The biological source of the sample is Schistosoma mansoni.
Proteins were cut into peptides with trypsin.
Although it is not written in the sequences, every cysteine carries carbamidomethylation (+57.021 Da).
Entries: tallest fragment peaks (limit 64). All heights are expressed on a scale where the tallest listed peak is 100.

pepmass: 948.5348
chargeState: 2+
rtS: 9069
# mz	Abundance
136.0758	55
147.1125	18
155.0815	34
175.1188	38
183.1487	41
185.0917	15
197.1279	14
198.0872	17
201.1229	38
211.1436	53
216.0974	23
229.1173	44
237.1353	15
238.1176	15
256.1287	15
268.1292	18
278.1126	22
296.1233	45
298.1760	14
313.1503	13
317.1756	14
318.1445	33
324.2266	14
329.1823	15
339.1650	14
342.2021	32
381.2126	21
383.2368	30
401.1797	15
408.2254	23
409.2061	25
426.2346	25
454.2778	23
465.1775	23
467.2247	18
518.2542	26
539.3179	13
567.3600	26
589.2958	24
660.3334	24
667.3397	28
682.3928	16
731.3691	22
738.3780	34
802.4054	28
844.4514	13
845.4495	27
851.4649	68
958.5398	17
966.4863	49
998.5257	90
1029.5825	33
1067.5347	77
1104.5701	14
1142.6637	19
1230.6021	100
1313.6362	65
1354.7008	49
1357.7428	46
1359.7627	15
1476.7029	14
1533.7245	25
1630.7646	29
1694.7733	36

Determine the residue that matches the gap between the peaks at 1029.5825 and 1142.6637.
A residue mass of 113.0841, that of leucine or isoleucine (L/I), matches the observed gap of 113.0812.

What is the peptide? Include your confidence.
QSPLISQLALYDIAHVK
How sure: almost certain, 99%
Not ruled out: -

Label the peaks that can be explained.
136.08 → immonium Y
147.11 → y(1)
198.09 → b(2)-H2O
216.10 → b(2)
296.12 → b(3)-NH3
298.18 → int(SPL)
313.15 → b(3)
324.23 → int(PLI)
329.18 → int(ISQ)
383.24 → y(3)
408.23 → b(4)-H2O
409.21 → b(4)-NH3
426.23 → b(4)
454.28 → y(4)
539.32 → b(5)
567.36 → y(5)
682.39 → y(6)
845.45 → y(7)
958.54 → y(8)
1029.58 → y(9)
1142.66 → y(10)
1357.74 → y(12)

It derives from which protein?
Malate dehydrogenase, mitochondrial (P37227), residues 15 to 31; number of other genes with the same peptide: 1.

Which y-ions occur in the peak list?
y1, y3, y4, y5, y6, y7, y8, y9, y10 and y12.

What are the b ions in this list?
b2, b3, b4 and b5.